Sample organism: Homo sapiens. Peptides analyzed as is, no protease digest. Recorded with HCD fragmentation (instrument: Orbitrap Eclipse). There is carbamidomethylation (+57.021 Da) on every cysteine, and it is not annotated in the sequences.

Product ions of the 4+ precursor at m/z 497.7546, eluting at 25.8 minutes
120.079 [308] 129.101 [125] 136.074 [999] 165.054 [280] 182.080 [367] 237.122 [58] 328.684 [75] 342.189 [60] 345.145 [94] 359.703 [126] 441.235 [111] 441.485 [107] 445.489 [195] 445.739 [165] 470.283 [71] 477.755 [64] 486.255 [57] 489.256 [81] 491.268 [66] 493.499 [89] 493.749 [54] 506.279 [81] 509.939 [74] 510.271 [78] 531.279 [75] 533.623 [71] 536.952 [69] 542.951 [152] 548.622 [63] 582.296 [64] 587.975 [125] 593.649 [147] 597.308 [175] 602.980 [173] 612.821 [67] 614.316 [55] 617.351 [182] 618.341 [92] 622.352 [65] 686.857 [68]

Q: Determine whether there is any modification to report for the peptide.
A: No modification to report.

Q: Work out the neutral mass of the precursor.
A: The m/z less the proton mass (1.00728), all multiplied by 4, is 1986.989 Da.

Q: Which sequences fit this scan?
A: FARNKTTYNKKYQYY, 99%

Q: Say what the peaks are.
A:
mz,ion
182.080,y1
345.145,y2
614.316,y14 3+
489.256,b4
617.351,b5
359.703,b6 2+
612.821,b10 2+
548.622,b13 3+
602.980,b14 3+
493.499,prec-NH3 4+
342.189,internal ARN
470.283,internal ARNK
120.079,Imm-F
136.074,Imm-Y
493.749,prec-NH3 4+ isotope

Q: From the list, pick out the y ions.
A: y1, y2 and y14.

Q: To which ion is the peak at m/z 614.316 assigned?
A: m/z 614.316 is y14 3+: the last 14 residues (ARNKTTYNKKYQYY), charge 3+.